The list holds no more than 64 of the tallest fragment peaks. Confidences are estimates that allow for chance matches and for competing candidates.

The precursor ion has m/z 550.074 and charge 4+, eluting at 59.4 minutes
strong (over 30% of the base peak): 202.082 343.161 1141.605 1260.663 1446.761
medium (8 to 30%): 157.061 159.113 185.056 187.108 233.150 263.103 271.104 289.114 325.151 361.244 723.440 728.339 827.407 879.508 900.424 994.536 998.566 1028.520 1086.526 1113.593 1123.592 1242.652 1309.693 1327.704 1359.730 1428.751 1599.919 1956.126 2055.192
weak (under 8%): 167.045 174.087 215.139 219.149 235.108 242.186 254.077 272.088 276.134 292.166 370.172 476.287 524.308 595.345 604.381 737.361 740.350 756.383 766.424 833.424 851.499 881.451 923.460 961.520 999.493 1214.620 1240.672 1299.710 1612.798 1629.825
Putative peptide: AAVDLKPTLTIIKTEKVDLE (confidence 90%)
Modifications: none; Share of listed intensity explained: 8%; Cleavages seen: 5 of 19; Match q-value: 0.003; Protein: Protein C-ets-1 (ETS1, P14921); Residues: 3-22; Organism: Homo sapiens; Order not fixed by the main ion series: D4-K6, P7-I12, T14-E20
Marked peaks: 1599.919 y14+ | 2055.192 y18+ | 1956.126 y17+ | 961.520 y8+ | 833.424 y7+
Probably co-isolated: SNSVFDFQKAYKLT, charge 3, m/z 549.95; its peaks: 202.082 b2+ | 233.150 y2+ | 289.114 b3+ | 361.244 y3+ | 524.308 y4+ | 595.345 y5+ | 723.440 y6+ | 851.499 y7+ | 998.566 y8+ | 1113.593 y9+ | 1260.663 y10+ | 1359.730 y11+ | 1446.761 y12+

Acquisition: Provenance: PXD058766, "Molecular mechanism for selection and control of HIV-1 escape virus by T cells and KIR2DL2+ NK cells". Organisms in this study: Homo sapiens and Human immunodeficiency virus 1. Experimental condition: strain: CD4.221-C*12:02; material: B lymphoblastoid cells; treatment: HIV-1 NL4-3 PolV472A infection; genotype: virus Pol V472A mutant; time: 3 days post infection; extract: HLA class I peptides (W6/32 immunoprecipitation); fraction: even fraction pool. Measurement was carried out with no protease digestion. Data were collected on Q Exactive HF.